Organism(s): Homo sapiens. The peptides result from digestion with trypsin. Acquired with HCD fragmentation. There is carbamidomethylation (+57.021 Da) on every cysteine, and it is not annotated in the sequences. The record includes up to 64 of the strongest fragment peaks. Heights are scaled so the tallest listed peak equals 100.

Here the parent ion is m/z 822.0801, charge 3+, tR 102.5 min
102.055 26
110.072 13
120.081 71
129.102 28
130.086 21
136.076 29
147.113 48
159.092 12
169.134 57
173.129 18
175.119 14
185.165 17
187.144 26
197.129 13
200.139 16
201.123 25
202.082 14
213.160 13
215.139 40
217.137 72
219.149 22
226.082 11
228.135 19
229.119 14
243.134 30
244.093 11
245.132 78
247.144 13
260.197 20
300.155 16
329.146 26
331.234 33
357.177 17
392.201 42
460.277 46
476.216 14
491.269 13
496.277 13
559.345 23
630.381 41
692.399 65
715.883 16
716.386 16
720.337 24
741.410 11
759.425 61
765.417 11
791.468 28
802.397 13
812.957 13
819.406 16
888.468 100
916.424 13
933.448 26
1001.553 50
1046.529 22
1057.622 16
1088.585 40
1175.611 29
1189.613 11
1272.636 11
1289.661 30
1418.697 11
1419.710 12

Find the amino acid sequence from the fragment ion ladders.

The precursor ion (m/z 822.0801, charge 3+) has a neutral mass of 2463.218 Da.

y ladder as read from the C-terminus, with water plus a proton (19.018) as the base:
y1 147.113: +128.095 = K
y2 260.197: +113.084 = L/I
y3 331.234: +71.037 = A
y4 460.277: +129.043 = E
y5 559.345: +99.068 = V
y6 630.381: +71.036 = A
y7 759.425: +129.044 = E
y8 888.468: +129.043 = E
y9 1001.553: +113.085 = L/I
y10 1088.585: +87.032 = S
y11 1175.611: +87.026 = S
y12 1289.661: +114.050 = N
y13 1418.697: +129.036 = E
What is left from the last y ion to MH+: 1045.53 = an unresolved gap

The b-ion series, read from the N-terminus, with a start of 1.007 (one proton):
b2 245.132: +244.125 = maybe F + P, or L/I + M; order not shown
b3 392.201: +147.069 = F
b4 491.269: +99.068 = V
b6 720.337: +229.068 = maybe D + N; order not shown
b7 819.406: +99.069 = V
b8 933.448: +114.042 = N
b9 1046.529: +113.081 = L/I

The steps fix <gap 244.125>FV<gap 229.068>VNLENSSLEEAVEALK, where a mass stands for residues that they leave open. Any L could be I.

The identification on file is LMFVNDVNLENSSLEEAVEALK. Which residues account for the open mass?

- LM: calculated 244.125, observed 244.125
- ND: calculated 229.070, observed 229.068
Its calculated mass is 2463.220 Da, and the precursor gives 2463.218.

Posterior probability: 99%
Fragment matches: immonium E at 102.055, immonium F at 120.081, y1-H2O at 129.102, y1-NH3 at 130.086, y1 at 147.113, internal-SL-CO at 173.129, internal-NL-CO at 200.139, internal-SL at 201.123, internal-NS at 202.082, internal-LE-CO at 215.139, a2 at 217.137, internal-FV-CO at 219.149, internal-EN-H2O at 226.082, internal-NL at 228.135, internal-VE at 229.119, internal-LE at 243.134, internal-EN at 244.093, b2 at 245.132, internal-FV at 247.144, y2 at 260.197, internal-EAV at 300.155, internal-VND at 329.146, y3 at 331.234, internal-NLE at 357.177, b3 at 392.201, y4 at 460.277, internal-FVND at 476.216, b4 at 491.269, y5 at 559.345, y6 at 630.381, b6 at 720.337, y7-H2O at 741.410, y7 at 759.425, b7 at 819.406, y8 at 888.468, b8-NH3 at 916.424, b8 at 933.448, y9 at 1001.553, b9 at 1046.529, y10 at 1088.585, y11 at 1175.611, y12-NH3 at 1272.636, y12 at 1289.661, y13 at 1418.697, y13 isotope at 1419.710